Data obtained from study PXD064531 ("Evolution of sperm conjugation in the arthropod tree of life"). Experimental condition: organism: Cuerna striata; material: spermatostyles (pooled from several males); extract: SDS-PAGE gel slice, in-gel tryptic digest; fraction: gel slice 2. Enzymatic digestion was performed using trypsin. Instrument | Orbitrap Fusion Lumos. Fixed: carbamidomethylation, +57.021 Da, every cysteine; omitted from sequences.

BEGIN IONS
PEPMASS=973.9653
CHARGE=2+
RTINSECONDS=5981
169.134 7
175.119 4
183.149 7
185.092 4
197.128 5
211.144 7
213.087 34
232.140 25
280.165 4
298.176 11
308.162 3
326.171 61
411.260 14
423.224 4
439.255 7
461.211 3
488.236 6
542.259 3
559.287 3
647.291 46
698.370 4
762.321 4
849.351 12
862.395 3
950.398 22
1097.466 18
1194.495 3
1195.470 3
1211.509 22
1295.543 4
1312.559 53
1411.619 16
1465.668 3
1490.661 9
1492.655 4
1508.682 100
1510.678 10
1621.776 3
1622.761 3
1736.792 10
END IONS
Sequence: LPDLPVTNFTSDWNDGR
Probability correct: 0.99
Close rivals: n/a
PTMs: none; Formula: C86H127N23O29; Calculated monoisotopic mass: 1945.9170 Da; Precursor mass error: -0.5 ppm; Matched intensity: 92%; Bonds covered: 14 of 16; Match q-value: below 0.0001; Measured neutral mass: 1945.916 Da; Order taken from the database: L1-P2, N14-D15
Annotation:
| m/z | ion |
|---|---|
| 175.119 | y1 |
| 232.140 | y2 |
| 461.211 | y4 |
| 647.291 | y5 |
| 762.321 | y6 |
| 849.351 | y7 |
| 950.398 | y8 |
| 1097.466 | y9 |
| 1211.509 | y10 |
| 1312.559 | y11 |
| 1411.619 | y12 |
| 1508.682 | y13 |
| 1621.776 | y14 |
| 1736.792 | y15 |
| 211.144 | b2 |
| 326.171 | b3 |
| 439.255 | b4 |
| 1295.543 | y11-17 |
| 1490.661 | y13-18 |
| 308.162 | b3-18 |
| 183.149 | a2 |
| 298.176 | a3 |
| 411.260 | a4 |
| 169.134 | internal PV-28 |
| 185.092 | internal PD-28 |
| 197.128 | internal PV |
| 213.087 | internal PD |
| 423.224 | internal PDLP |
| 559.287 | internal PVTNF |